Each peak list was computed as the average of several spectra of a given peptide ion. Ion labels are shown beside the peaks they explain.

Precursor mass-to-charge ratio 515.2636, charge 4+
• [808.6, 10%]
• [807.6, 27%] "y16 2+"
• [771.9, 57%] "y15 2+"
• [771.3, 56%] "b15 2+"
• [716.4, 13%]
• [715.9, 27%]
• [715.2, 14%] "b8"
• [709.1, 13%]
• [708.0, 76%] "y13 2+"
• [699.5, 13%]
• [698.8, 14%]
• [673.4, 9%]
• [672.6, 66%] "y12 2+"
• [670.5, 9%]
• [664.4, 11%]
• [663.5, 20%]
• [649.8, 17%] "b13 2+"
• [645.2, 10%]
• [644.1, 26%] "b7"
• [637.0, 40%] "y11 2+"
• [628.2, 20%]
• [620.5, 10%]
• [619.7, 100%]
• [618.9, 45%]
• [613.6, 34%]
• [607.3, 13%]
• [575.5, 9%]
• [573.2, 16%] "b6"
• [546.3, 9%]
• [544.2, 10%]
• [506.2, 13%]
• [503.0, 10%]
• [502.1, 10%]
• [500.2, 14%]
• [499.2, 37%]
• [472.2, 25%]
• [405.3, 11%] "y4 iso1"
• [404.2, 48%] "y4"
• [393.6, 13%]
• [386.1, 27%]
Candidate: AMIEAGAAAVHFEDQLASVK - 0.99
Calculated monoisotopic mass: 2057.0252 Da; Matched intensity: 45%; Bonds covered: 9 of 19; Organism: Escherichia coli; Residues the ladder does not order: A1-E4, V10-E13, D14-Q15, A17-K20

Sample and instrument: Sample organism: Escherichia coli. Fragmentation | CID. Low-resolution MS/MS; allow 0.5 m/z on fragment masses.